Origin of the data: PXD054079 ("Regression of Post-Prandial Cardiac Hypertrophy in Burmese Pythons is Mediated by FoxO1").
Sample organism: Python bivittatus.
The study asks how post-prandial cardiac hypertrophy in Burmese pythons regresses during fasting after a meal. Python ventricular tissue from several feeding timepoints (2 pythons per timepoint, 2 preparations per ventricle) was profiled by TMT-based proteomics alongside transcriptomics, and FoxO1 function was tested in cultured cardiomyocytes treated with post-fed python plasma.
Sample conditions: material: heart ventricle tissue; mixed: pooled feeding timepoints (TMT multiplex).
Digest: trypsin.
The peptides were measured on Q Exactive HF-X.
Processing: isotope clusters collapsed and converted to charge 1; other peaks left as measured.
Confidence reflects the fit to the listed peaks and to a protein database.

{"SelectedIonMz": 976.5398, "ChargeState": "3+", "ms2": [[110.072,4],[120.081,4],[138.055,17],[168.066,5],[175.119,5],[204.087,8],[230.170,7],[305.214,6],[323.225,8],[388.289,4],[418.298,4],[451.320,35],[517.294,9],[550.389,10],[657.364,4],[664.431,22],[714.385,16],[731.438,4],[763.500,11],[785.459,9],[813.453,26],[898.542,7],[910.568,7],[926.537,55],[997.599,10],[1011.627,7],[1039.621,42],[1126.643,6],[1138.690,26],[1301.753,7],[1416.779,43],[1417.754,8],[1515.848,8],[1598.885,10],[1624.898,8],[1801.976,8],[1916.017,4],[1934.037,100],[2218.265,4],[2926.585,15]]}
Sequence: [+304.2071]-NTHGVIIVYDVTNAESFVNVK[+304.2071]
Confidence in the match: 99%
Precursor error: -2.5 ppm
Matched intensity: 65%
Bonds covered: 16 of 20
From protein: Ras-related protein Rab-35 (LOC103062306, A0A9F2R052)
Protein positions: 81-101
Residues whose order the peaks leave open: N1-H3, T12-A14
Annotated peaks:
451.320 → y1 +K[+304.2071]
550.389 → y2 +V
664.431 → y3 +N
763.500 → y4 +V
910.568 → y5 +F
997.599 → y6 +S
1126.643 → y7 +E
657.364 → b3 +[+304.2071]-NTH
714.385 → b4 +G
813.453 → b5 +V
926.537 → b6 +I
1039.621 → b7 +I
1138.690 → b8 +V
1301.753 → b9 +Y
1416.779 → b10 +D
1515.848 → b11 +V
1801.976 → b14 +TNA
1598.885 → b12-H2O
785.459 → a5
898.542 → a6
1011.627 → a7
110.072 → imm. H
120.081 → imm. F
305.214 → cleaved tag